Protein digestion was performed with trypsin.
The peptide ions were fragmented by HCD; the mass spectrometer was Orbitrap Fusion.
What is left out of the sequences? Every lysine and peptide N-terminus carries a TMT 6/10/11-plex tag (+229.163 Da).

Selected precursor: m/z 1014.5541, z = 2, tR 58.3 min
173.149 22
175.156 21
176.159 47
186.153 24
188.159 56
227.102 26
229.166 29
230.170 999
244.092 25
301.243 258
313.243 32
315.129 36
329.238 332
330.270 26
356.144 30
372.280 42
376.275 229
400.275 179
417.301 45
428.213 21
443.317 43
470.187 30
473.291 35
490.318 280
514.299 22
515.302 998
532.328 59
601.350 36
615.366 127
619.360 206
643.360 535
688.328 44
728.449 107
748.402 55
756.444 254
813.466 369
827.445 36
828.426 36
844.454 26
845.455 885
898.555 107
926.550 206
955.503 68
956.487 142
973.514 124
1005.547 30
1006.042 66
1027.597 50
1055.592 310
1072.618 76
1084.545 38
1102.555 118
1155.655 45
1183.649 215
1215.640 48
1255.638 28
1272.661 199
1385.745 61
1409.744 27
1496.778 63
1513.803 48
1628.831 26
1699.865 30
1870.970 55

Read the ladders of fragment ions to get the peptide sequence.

From precursor m/z 1014.5541 and charge 2+, the neutral mass comes to 2027.094 Da.

Series: y; read from: C-terminus; start: water plus a proton (19.018):
y1 376.275: +357.257 = K(+229.16)
y2 490.318: +114.043 = N
y3 619.360: +129.042 = E
y4 748.402: +129.042 = E
y5 845.455: +97.053 = P
y6 973.514: +128.059 = Q
y7 1102.555: +129.041 = E
y8 1215.640: +113.085 = L/I
y9 1272.661: +57.021 = G
y10 1385.745: +113.084 = L/I
y11 1513.803: +128.058 = Q
y12 1628.831: +115.028 = D
y13 1699.865: +71.034 = A
Delta mass, final y ion to intact peptide (MH+): 328.24 = V with the terminal +229.16

The b series goes from the N-terminus, and its starting value is a proton (1.007):
b1 329.238: +328.231 = V with the terminal +229.16
b2 400.275: +71.037 = A
b3 515.302: +115.027 = D
b4 643.360: +128.058 = Q
b5 756.444: +113.084 = L/I
b6 813.466: +57.022 = G
b7 926.550: +113.084 = L/I
b8 1055.592: +129.042 = E
b9 1183.649: +128.057 = Q
b11 1409.744: +226.095 = tentatively E + P, order unknown
Remainder from the last b ion to MH+ minus water: 600.35 = a gap, left open

Result: VADQLGLEQPEENK, 2027.094 Da (calculated). Note that the steps do not separate L from I.

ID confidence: 99%
Peak annotations:
  227.102 int(PE)
  230.170 tag ion
  244.092 int(DQ)
  301.243 a1
  315.129 int(ADQ)
  329.238 b1
  356.144 int(PEE)
  372.280 a2
  376.275 y1
  400.275 b2
  428.213 int(ADQL)
  470.187 int(PEEN)
  473.291 y2-NH3
  490.318 y2
  515.302 b3
  601.350 y3-H2O
  615.366 a4
  619.360 y3
  643.360 b4
  728.449 a5
  748.402 y4
  756.444 b5
  813.466 b6
  827.445 y5-H2O
  828.426 y5-NH3
  845.455 y5
  898.555 a7
  926.550 b7
  955.503 y6-H2O
  956.487 y6-NH3
  973.514 y6
  1005.547 precursor-H2O(2+)
  1006.042 precursor-NH3(2+)
  1027.597 a8
  1055.592 b8
  1084.545 y7-H2O
  1102.555 y7
  1155.655 a9
  1183.649 b9
  1215.640 y8
  1255.638 y9-NH3
  1272.661 y9
  1385.745 y10
  1409.744 b11
  1496.778 y11-NH3
  1513.803 y11
  1628.831 y12
  1699.865 y13